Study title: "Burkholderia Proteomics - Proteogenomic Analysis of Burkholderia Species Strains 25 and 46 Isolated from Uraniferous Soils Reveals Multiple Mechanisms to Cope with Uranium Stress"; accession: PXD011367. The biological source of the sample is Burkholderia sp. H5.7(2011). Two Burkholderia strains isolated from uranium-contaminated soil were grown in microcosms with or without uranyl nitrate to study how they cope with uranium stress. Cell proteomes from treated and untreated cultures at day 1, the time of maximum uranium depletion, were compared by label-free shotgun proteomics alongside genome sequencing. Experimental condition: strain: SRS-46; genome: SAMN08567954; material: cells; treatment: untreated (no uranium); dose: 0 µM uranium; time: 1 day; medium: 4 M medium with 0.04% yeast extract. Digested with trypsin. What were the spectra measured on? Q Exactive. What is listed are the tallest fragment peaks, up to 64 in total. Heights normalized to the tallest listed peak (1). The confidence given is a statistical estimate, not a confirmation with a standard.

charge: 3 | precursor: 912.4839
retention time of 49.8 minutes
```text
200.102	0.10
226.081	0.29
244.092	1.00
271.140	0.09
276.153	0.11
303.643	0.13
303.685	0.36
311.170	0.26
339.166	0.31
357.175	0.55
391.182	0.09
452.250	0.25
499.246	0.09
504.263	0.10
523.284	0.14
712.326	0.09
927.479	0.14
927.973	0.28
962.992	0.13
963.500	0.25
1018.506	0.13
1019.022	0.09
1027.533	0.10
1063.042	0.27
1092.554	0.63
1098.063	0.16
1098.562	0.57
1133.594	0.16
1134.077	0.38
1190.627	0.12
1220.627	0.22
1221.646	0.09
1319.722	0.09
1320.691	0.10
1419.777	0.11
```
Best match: ENIIAAAQAGASGYVVKPFTAATLDEK
How sure: fairly high, 90%
Lower-ranked matches: -
Intensity explained: 64%; Bond coverage: 11 of 26; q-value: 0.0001
Peak annotations: int(AQ) (200.102), b2-H2O (226.081), b2 (244.092), int(AAQ) (271.140), y2 (276.153), b3-H2O (339.166), b3 (357.175), y3 (391.182), b4-H2O (452.250), y4 (504.263), b5-H2O (523.284), y18²⁺ (927.479), y18²⁺ 13C (927.973), y19²⁺ (962.992), y19²⁺ 13C (963.500), y20-NH3²⁺ (1018.506), y10 (1092.554), y22²⁺ (1098.063), y23²⁺ (1133.594), b25-H2O²⁺ (1221.646), y12 (1319.722)